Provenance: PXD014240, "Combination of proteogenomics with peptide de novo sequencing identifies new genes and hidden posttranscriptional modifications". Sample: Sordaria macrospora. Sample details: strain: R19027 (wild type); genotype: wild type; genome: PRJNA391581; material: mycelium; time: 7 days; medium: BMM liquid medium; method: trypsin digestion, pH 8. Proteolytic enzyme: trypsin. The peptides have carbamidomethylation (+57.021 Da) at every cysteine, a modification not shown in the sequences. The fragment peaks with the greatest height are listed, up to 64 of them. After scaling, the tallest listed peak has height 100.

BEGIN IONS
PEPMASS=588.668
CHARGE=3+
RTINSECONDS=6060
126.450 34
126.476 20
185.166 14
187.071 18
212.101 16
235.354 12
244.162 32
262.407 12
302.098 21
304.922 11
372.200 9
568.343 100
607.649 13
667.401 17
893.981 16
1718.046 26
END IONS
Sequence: ADDVVGILSNIVPNLPK
How sure: probable, 90%
Calculated mass: 1762.9829 Da
Explained intensity: 55%
Bonds covered: 5 of 16
Species: Sordaria macrospora
Peak assignments:
| m/z | ion |
|---|---|
| 187.07 | b2 |
| 212.10 | internal PN |
| 244.16 | y2 |
| 302.10 | b3 |
| 568.34 | y5 |
| 667.40 | y6 |